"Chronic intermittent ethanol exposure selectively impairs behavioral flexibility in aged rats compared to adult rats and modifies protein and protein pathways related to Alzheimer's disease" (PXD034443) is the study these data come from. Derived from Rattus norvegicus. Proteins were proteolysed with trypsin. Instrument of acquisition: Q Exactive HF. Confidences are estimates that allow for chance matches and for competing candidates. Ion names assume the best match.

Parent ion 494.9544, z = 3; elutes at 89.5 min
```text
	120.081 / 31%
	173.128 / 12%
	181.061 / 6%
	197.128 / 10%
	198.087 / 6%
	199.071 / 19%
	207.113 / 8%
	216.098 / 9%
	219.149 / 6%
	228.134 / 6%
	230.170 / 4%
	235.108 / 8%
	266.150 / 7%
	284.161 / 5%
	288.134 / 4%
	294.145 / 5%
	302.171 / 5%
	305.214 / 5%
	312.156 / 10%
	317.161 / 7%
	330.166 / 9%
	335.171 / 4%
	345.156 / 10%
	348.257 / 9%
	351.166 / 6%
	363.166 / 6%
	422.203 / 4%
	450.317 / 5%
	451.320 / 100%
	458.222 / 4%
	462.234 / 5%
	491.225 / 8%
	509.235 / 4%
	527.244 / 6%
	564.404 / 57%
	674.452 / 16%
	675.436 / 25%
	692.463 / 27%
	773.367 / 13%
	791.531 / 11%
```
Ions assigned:
* 451.320 = y1 +K[+304.2071]
* 564.404 = y2 +I
* 692.463 = y3 +Q
* 791.531 = y4 +V
* 330.166 = b3 +[+42.0106]-SSL
* 458.222 = b5 +GA
* 674.452 = y3-H2O
* 675.436 = y3-NH3
* 199.071 = b2-H2O
* 312.156 = b3-H2O
* 527.244 = b6-H2O
* 302.171 = a3
* 198.087 = int GAS-H2O
* 207.113 = int SF-CO
* 216.098 = int GAS
* 228.134 = int VQ
* 235.108 = int SF
* 363.166 = int GASF
* 462.234 = int SFVQ
* 120.081 = imm. F
* 305.214 = whole tag
First choice: [+42.0106]-SSLGASFVQIK[+304.2071], firm, 99%
Mods: acetylation on the N-terminus and a TMTpro tag on K11
Calculated monoisotopic mass: 1481.8414 Da
Precursor mass error: -0.0 ppm
Matched intensity: 74%
Cleavages seen: 6 of 10
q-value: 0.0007
Species: Rattus norvegicus